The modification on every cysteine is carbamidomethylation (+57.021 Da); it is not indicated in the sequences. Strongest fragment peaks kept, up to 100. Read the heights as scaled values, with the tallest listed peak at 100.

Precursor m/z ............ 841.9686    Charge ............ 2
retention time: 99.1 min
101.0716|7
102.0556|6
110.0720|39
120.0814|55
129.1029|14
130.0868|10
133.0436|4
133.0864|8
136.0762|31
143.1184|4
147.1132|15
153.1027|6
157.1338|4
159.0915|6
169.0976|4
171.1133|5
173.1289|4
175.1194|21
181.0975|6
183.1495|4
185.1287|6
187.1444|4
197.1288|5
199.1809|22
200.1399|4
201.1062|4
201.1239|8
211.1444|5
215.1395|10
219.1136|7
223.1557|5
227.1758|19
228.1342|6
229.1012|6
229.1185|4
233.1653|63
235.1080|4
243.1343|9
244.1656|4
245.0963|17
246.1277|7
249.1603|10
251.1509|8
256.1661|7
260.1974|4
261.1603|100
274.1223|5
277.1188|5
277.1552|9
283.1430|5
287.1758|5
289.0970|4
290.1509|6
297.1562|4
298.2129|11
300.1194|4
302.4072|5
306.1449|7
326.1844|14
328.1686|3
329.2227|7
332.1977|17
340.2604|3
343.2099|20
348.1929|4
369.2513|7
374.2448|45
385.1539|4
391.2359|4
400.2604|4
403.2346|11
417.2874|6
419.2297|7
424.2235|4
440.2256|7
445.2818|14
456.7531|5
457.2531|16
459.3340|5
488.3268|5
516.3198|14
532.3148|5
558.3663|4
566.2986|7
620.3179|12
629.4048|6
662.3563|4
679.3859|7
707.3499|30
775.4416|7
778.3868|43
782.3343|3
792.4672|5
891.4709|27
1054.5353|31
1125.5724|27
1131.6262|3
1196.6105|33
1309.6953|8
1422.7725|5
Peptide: FILIAAYLASYNPAR (prob. 99%)
Modifications: none
Explained intensity: 63%
Protein match: Origin recognition complex subunit 5 (ORC5, O43913)
Position in protein: 308-322
Precursor neutral mass: 1681.923 Da
Interpreted peaks:
* 120.0814 = imm F
* 136.0762 = imm Y
* 157.1338 = int. IA-CO
* 169.0976 = int. PA
* 175.1194 = y1
* 185.1287 = int. IA
* 199.1809 = int. IL-CO
* 227.1758 = int. IL
* 233.1653 = a2
* 235.1080 = int. AY
* 249.1603 = int. YL-CO
* 256.1661 = int. IAA
* 261.1603 = b2
* 277.1552 = int. YL
* 283.1430 = int. NPA
* 298.2129 = int. LIA
* 306.1449 = int. AAY
* 326.1844 = y3-NH3
* 340.2604 = int. ILI
* 343.2099 = y3
* 348.1929 = int. AYL
* 369.2513 = int. LIAA
* 374.2448 = b3
* 419.2297 = int. IAAY
* 440.2256 = y4-NH3
* 457.2531 = y4
* 558.3663 = b5
* 620.3179 = y5
* 629.4048 = b6
* 707.3499 = y6
* 778.3868 = y7
* 792.4672 = b7
* 891.4709 = y8
* 1054.5353 = y9
* 1125.5724 = y10
* 1196.6105 = y11
* 1309.6953 = y12
* 1422.7725 = y13

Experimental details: Biological source: Homo sapiens. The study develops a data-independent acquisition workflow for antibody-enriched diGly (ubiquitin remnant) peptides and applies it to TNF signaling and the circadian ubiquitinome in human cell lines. Experimental condition: strain: U2OS; material: cells; treatment: MG132 (proteasome inhibitor); dose: 10 µM; time: 4 h; medium: DMEM with 10% fetal bovine serum; extract: diGly (K-ε-GG) antibody enrichment; fraction: pool P1. The digesting enzyme was trypsin. Tandem mass spectra were obtained on Q Exactive by means of HCD fragmentation.